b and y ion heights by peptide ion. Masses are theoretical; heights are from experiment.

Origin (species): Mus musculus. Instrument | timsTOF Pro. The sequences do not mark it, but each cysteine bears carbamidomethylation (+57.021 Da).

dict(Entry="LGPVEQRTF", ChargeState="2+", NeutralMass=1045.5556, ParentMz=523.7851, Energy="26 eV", mz=np.array([423.235, 551.294, 680.336, 779.405, 780.436, 876.457, 933.479]), rel_int=np.array([20.6, 35.9, 100.0, 80.9, 30.5, 16.0, 24.4]), assignment=["y3", "y4", "y5", "y6", "b7", "y7", "y8"])

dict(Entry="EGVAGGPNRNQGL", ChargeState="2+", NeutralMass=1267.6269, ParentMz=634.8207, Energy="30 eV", mz=np.array([317.182, 357.177, 414.198, 431.225, 471.220, 568.273, 587.326, 682.315, 701.369, 798.422, 838.417, 855.443, 912.465, 952.460, 983.502, 1080.518, 1082.570]), rel_int=np.array([21.4, 19.9, 15.2, 17.9, 24.4, 9.4, 29.0, 15.2, 13.1, 39.8, 29.4, 57.9, 100.0, 27.1, 38.4, 8.0, 11.1]), assignment=["y3", "b4", "b5", "y4", "b6", "b7", "y5", "b8", "y6", "y7", "b9", "y8", "y9", "b10", "y10", "b11", "y11"])

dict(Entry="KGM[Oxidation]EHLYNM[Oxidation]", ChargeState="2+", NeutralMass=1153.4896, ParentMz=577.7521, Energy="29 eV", mz=np.array([333.159, 443.159, 462.202, 556.244, 599.261, 693.302, 712.345, 822.345, 875.408, 969.380, 989.451, 1026.402]), rel_int=np.array([32.7, 100.0, 70.3, 47.5, 55.5, 44.6, 61.4, 77.2, 66.4, 20.8, 60.4, 11.9]), assignment=["b3", "y3", "b4", "y4", "b5", "y5", "b6", "y6", "b7", "y7", "b8", "y8"])

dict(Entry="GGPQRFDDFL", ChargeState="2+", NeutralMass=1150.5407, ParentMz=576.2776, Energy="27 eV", mz=np.array([340.162, 394.197, 496.263, 509.224, 643.331, 656.293, 758.358, 812.394, 873.385, 940.452, 1020.453, 1037.505]), rel_int=np.array([24.4, 15.5, 26.2, 14.8, 30.7, 19.2, 26.0, 10.8, 100.0, 10.1, 46.4, 2.3]), assignment=["b4", "y3", "b5", "y4", "b6", "y5", "b7", "y6", "b8", "y7", "b9", "y8"])

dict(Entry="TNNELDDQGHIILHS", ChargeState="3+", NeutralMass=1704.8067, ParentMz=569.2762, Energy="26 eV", mz=np.array([330.141, 356.193, 388.724, 452.754, 459.183, 469.277, 510.267, 562.734, 567.781, 572.267, 582.361, 619.276, 624.323, 675.818, 687.294, 688.844, 719.420, 732.360, 745.865, 776.441, 802.321, 802.887, 904.500, 930.380, 1019.527]), rel_int=np.array([13.9, 8.1, 20.2, 10.9, 12.0, 12.0, 13.0, 18.0, 40.9, 5.4, 11.5, 9.1, 27.6, 5.7, 5.7, 31.5, 10.4, 23.7, 100.0, 9.1, 10.0, 17.0, 9.8, 11.9, 6.5]), assignment=["b3", "y3", "y7++", "y8++", "b4", "y4", "y9++", "b10++", "y10++", "b5", "y5", "b11++", "y11++", "b12++", "b6", "y12++", "y6", "b13++", "y13++", "y7", "b7", "y14++", "y8", "b8", "y9"])

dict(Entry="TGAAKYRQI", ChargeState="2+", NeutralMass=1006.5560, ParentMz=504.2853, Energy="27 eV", mz=np.array([301.151, 416.262, 429.246, 579.325, 592.309, 707.420, 748.410, 778.457, 849.494, 876.469, 906.516]), rel_int=np.array([33.8, 23.9, 54.5, 100.0, 24.8, 89.2, 21.2, 50.9, 34.2, 21.6, 30.6]), assignment=["b4", "y3", "b5", "y4", "b6", "y5", "b7", "y6", "y7", "b8", "y8"])